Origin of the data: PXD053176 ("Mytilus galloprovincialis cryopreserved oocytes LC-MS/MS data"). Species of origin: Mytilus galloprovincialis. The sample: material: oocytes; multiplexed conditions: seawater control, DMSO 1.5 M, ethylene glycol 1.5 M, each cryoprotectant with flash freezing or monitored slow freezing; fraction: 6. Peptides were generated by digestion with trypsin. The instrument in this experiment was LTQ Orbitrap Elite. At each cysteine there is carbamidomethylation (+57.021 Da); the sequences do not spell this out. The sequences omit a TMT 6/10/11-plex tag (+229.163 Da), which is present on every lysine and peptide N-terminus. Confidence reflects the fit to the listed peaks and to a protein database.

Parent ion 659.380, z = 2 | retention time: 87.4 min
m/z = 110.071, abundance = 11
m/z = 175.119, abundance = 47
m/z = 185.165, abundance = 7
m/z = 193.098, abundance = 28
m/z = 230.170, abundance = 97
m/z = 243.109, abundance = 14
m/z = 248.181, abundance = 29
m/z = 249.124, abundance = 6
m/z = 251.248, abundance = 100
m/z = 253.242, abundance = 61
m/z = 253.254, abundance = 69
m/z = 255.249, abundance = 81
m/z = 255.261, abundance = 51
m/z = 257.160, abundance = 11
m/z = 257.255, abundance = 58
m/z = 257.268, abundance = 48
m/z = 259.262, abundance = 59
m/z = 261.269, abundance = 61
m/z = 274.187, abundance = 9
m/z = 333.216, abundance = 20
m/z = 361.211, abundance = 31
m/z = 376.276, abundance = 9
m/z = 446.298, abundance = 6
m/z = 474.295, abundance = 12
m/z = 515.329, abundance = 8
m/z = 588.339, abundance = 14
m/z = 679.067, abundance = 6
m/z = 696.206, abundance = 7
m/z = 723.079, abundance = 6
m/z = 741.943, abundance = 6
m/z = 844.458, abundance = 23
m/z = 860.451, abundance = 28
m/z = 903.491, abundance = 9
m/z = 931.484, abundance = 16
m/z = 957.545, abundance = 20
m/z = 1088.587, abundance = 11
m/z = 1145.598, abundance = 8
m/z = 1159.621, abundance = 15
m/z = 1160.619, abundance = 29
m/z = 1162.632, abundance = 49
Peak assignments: [(230.170, "tag ion"), (175.119, "y1+"), (361.211, "b1+"), (860.451, "b6+"), (844.458, "y8+"), (333.216, "a1+"), (957.545, "y9+"), (931.484, "b7+"), (588.339, "b3+"), (474.295, "b2+"), (257.160, "y2-NH3+"), (274.187, "y2+"), (903.491, "a7+"), (515.329, "y5+"), (446.298, "a2+")]
Peptide call: MINQSGAIVR (confidence 99%)
Molecular formula: C53[13C]4H101N16[15N]O16S
Taxon: Mytilus galloprovincialis
Precursor neutral mass: 1316.745 Da